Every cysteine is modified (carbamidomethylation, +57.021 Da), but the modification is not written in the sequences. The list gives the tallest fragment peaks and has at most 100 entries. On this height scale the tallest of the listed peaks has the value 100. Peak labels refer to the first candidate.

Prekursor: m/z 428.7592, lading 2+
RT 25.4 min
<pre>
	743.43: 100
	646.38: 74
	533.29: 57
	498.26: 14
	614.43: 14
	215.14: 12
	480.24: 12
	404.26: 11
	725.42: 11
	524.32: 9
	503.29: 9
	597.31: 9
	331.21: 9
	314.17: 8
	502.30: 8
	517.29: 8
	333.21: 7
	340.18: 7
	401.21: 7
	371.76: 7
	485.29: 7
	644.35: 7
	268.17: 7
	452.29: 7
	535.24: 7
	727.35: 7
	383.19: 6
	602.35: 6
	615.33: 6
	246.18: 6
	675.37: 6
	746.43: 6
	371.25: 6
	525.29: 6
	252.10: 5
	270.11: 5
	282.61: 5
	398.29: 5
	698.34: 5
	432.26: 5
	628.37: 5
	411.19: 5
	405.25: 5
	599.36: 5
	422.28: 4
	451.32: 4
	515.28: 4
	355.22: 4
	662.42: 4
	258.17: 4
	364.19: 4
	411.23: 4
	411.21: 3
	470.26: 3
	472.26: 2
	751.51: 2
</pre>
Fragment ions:
| m/z | ion |
|---|---|
| 246.18 | y2 +VK |
| 333.21 | y3 +S |
| 404.26 | y4 +A |
| 533.29 | y5 +E |
| 646.38 | y6 +I |
| 743.43 | y7 +P |
| 515.28 | y5-18 |
| 628.37 | y6-18 |
| 725.42 | y7-18 |
| 314.17 | int(IEA) |
| 498.26 | int(PIEAS) |
Likeliest peptide: IPIEASVK - 99%
Monoisotopic mass: 855.5066 Da; Intensity explained: 52%; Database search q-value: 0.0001; From protein: M61 glycyl aminopeptidase (CCNA_03146, A0A0H3CCH2); Species: Caulobacter vibrioides; Neutral mass: 855.504 Da

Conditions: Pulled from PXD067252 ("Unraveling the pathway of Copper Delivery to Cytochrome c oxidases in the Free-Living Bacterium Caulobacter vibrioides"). Organism: Caulobacter vibrioides NA1000. Conditions of this sample: strain: NA1000; material: whole cells. Digestion enzyme: trypsin. Instrument for these spectra: timsTOF Pro.